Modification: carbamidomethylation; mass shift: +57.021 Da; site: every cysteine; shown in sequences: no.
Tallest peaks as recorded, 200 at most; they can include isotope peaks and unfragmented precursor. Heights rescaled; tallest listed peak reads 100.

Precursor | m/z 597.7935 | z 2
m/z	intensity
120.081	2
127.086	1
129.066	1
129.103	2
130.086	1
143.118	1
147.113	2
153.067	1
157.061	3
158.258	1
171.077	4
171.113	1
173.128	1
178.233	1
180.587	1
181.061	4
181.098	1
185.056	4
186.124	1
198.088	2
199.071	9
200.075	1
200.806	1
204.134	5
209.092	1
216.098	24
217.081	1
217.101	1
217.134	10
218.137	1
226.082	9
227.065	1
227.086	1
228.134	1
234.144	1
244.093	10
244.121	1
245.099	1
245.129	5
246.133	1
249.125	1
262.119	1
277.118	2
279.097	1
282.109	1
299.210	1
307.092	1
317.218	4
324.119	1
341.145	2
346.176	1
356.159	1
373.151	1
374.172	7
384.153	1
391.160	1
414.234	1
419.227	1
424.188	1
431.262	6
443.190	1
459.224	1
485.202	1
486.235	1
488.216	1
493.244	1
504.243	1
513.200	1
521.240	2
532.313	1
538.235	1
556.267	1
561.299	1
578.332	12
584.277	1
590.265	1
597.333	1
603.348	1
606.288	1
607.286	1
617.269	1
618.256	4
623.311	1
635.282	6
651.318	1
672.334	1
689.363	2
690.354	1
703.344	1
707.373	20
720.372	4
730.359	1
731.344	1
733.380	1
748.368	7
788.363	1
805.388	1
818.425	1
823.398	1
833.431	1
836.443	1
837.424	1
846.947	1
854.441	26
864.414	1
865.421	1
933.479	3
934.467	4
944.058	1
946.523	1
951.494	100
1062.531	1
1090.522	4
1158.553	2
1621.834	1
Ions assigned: y1 (147.113); y2 (204.134); y3 (317.218); y4 (431.262); y5 (578.332); y6 (707.373); y7 (854.441); y8 (951.494); b2 (244.093); b3 (341.145); b4 (488.216); y1-H2O (129.103); y1-NH3 (130.086); y2-H2O (186.124); y3-H2O (299.210); y4-NH3 (414.234); y5-NH3 (561.299); y6-H2O (689.363); y8-H2O (933.479); y8-NH3 (934.467); y9-H2O (1062.531); b2-H2O (226.082); b2-NH3 (227.065); b3-NH3 (324.119); a2 (216.098); int LG-CO (143.118); int LG (171.113); int PF-CO (217.134); int NL (228.134); int PF (245.129); int FE-CO (249.125); int FN (262.119); int FE (277.118); int EPF-H2O (356.159); int EFN-H2O (373.151); int EPF (374.172); int EFN (391.160); int FEF (424.188); int EFNL (504.243); int PFEF (521.240); int PFEFN (635.282); int PFEFNL (748.368); imm(F) (120.081); a2 iso1 (217.101); int PF-CO iso1 (218.137); b2-H2O iso1 (227.086); b2 iso1 (245.099); int PF iso1 (246.133)
ID: NEPFEFNLGK
Est. probability: 99%
Lower-ranked matches: none found
Modifications: none
Chemical formula: C55H79N13O17
Matched intensity: 81%
Bonds covered: 8 of 9
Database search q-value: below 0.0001
Neutral mass: 1193.572 Da

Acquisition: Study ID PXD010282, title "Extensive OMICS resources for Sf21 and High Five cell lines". The study covers Spodoptera frugiperda and Trichoplusia ni. Sample details: strain: High Five; material: cells; extract: tryptic peptides, high pH reversed-phase prefractionated; method: MaxQuant Andromeda peak list, HCD FTMS. The proteins were cleaved with trypsin. Peaks come from MaxQuant's processed lists, in which most multiply charged fragments are given as 1+.